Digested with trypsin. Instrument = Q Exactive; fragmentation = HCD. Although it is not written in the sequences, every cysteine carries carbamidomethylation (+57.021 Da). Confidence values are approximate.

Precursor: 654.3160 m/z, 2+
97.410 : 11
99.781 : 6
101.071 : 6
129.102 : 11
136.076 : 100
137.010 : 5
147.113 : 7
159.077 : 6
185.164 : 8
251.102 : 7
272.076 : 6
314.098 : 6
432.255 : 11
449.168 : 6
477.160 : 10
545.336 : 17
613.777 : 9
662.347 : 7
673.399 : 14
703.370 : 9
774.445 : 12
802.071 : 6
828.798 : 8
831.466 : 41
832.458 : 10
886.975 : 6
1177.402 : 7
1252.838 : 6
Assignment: [-17.0265]-QSDYGTQLREK
Posterior probability: 0.99
Not ruled out: none
Modified residues: cyclisation to pyroglutamate on the N-terminus; Monoisotopic mass: 1306.6153 Da; Intensity explained: 69%; Cleavages seen: 7 of 10; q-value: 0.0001; Measured neutral mass: 1306.617 Da; Stretches of unproven order: Q1-D3, R9-E10
Assigned peaks: 101.071 is Imm-Q | 129.102 is y1-18 | 136.076 is Imm-Y | 147.113 is y1 | 159.077 is int(GT) | 314.098 is b3 | 432.255 is y3 | 449.168 is a4 | 477.160 is b4 | 545.336 is y4 | 673.399 is y5 | 774.445 is y6 | 831.466 is y7